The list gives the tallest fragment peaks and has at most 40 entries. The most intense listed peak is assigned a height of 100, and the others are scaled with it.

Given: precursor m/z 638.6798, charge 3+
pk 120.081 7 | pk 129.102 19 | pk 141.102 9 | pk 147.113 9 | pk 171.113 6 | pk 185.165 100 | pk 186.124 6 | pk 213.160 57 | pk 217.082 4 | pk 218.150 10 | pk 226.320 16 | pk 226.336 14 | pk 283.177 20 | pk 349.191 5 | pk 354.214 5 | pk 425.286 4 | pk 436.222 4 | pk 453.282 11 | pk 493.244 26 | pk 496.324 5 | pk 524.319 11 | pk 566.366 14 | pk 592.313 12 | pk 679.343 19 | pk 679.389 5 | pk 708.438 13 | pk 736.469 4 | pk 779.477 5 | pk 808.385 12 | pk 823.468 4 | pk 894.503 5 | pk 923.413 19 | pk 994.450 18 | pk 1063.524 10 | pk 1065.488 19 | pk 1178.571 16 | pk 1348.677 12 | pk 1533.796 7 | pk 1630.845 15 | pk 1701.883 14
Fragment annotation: 129.102 is y1-H2O, 147.113 is y1, 171.113 is VA internal, 185.165 is a2, 186.124 is GK internal, 213.160 is b2, 217.082 is ES internal, 218.150 is y2, 283.177 is PGK internal, 349.191 is y3, 354.214 is APGK internal, 425.286 is b9 2+, 436.222 is y4, 453.282 is PGKGI internal, 493.244 is y5, 496.324 is b11 2+, 566.366 is b6, 592.313 is y6, 679.343 is y7, 736.469 is b8, 808.385 is y8, 923.413 is y9, 994.450 is y10, 1065.488 is y11, 1178.571 is y12, 1348.677 is y14, 1533.796 is y16, 1630.845 is y17, 1701.883 is y18
Matches: {"IVAPGKGILAADESVGSMAK": 0.90}
Modified residues: none; Molecular formula: C83H144N22O27S; Organism: Rattus norvegicus; Residues the ladder does not order: I1-V2, G5-K6, G7-I8

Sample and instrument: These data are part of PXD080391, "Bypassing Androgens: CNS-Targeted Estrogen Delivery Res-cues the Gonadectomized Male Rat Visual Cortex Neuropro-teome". Material from Rattus norvegicus was analysed. Sample conditions: strain: Brown Norway; material: visual cortex; treatment: orchiectomy. Digestion protease: trypsin. The instrument was Orbitrap Exploris 480.